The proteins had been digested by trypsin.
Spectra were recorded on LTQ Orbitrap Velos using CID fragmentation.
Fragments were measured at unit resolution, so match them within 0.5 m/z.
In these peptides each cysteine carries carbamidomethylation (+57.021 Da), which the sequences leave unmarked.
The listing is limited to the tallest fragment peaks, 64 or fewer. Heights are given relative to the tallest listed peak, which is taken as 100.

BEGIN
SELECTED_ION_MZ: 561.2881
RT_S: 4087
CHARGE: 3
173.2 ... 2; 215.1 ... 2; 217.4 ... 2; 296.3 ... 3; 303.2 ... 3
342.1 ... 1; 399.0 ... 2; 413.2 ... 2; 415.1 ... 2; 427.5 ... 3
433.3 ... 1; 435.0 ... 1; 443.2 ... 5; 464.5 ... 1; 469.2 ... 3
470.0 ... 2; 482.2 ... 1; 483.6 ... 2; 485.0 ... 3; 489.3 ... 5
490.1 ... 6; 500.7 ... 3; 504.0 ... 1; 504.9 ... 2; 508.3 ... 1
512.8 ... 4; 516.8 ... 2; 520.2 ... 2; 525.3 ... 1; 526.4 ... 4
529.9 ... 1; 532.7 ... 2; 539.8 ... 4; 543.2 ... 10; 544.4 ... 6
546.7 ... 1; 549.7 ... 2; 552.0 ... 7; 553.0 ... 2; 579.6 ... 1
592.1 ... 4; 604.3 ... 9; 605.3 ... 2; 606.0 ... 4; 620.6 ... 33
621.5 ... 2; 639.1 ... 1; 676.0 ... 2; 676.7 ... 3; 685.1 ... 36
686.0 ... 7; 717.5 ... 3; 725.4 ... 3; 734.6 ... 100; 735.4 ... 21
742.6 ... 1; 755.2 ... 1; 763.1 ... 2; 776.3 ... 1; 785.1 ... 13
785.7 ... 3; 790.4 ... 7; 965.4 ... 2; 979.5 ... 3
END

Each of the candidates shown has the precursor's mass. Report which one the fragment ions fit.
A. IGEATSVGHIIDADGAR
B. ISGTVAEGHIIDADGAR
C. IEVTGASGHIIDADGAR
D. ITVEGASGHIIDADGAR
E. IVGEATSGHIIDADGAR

D; ITVEGASGHIIDADGAR. Matched b and y ions stand at 10 for A, 9 for B, 14 for C, 16 for D and 12 for E.

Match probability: 0.99
Labelled peaks: b(2) = 215.1, b(3)-H2O = 296.3, y(3) = 303.2, b(4) = 443.2, b(10)++ = 483.6, y(5) = 489.3, y(10)++ = 512.8, b(11)++ = 539.8, a(6) = 543.2, y(6) = 604.3, y(6) isotope = 605.3, y(13)++ = 620.6, y(14)++ = 685.1, y(7) = 717.5, y(15)++ = 734.6, y(16)++ = 785.1, b(10) = 965.4